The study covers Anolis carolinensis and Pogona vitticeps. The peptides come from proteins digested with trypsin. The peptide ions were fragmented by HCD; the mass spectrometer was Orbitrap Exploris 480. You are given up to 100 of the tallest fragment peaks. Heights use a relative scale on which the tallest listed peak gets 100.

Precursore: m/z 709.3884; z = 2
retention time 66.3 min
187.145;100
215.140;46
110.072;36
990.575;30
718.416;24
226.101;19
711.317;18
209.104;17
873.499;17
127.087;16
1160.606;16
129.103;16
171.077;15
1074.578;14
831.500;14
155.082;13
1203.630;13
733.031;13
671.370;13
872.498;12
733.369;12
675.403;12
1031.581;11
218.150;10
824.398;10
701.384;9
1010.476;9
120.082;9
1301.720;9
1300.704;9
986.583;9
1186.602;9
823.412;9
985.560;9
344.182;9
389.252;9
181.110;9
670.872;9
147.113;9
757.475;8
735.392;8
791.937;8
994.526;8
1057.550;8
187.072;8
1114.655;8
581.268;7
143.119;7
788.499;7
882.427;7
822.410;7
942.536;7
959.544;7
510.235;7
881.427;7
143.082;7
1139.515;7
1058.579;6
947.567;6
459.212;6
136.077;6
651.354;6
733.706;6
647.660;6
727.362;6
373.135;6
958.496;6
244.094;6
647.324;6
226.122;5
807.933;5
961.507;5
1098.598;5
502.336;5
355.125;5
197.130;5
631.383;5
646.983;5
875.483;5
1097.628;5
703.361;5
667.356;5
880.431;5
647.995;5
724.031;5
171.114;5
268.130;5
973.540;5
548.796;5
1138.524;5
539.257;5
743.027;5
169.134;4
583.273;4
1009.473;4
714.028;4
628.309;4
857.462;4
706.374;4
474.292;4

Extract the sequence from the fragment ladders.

A neutral mass of 1416.762 Da follows from the precursor at m/z 709.3884 with charge 2+.

Stepping through the y ions from the C-terminus, beginning from water plus a proton (19.018):
y1 147.113: +128.095 = K
y2 218.150: +71.037 = A
y3 389.252: +171.102 = K(+43.01)
y4 502.336: +113.084 = L/I
y5 631.383: +129.047 = E
y6 718.416: +87.033 = S
y7 831.500: +113.084 = L/I
y8 959.544: +128.044 = Q
y9 1074.578: +115.034 = D
y10 1203.630: +129.052 = E
Delta mass, final y ion to intact peptide (MH+): 214.14 = possibly L/I + T

b ladder as read from the N-terminus, with a proton (1.007) as the base:
b2 215.140: +214.133 = possibly L/I + T
b3 344.182: +129.042 = E
b4 459.212: +115.030 = D

Result: <gap 214.133>EDQLSELK(+43.01)AK, incomplete where a mass is shown. Any L could be I.

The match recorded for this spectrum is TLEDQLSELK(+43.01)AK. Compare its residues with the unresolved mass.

214.133 = TL (calculated 214.132)
Peptide mass: 1416.746 Da (calculated).

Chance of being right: 90%
Assigned peaks: 129.103 y1-H2O, 147.113 y1, 187.145 a2, 197.130 b2-H2O, 215.140 b2, 218.150 y2, 344.182 b3, 355.125 internal EDQ-H2O, 373.135 internal EDQ, 389.252 y3, 459.212 b4, 502.336 y4, 631.383 y5, 701.384 y6-NH3, 718.416 y6, 831.500 y7, 942.536 y8-NH3, 959.544 y8, 1057.550 y9-NH3, 1074.578 y9, 1186.602 y10-NH3, 1203.630 y10